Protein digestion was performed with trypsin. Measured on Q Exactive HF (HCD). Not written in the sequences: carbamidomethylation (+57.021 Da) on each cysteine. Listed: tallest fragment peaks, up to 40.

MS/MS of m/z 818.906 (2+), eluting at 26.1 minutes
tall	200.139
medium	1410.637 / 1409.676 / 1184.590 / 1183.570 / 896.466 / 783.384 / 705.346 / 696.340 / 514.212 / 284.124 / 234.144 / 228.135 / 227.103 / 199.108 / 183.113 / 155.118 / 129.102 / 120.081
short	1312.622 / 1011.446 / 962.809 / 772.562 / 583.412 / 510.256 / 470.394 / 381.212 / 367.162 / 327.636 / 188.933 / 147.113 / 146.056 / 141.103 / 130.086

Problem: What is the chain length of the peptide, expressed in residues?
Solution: Length: 15 residues.

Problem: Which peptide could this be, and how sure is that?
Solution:
* NIPEGTEISSVEFSK 99%

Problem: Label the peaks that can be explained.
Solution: 120.081 immonium F, 129.102 y1-H2O, 130.086 y1-NH3, 147.113 y1, 199.108 internal PE-CO, 200.139 a2, 227.103 internal PE, 228.135 b2, 234.144 y2, 284.124 internal PEG, 381.212 y3, 510.256 y4, 514.212 internal PEGTE, 696.340 y13-H2O++, 705.346 y13++, 783.384 y7, 896.466 y8, 1011.446 b10-NH3, 1183.570 y11, 1312.622 y12, 1409.676 y13

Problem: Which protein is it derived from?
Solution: Large ribosomal subunit protein uL2 C-terminal domain-containing protein (H312_00732, A0A059F3H0), residues 98 to 112.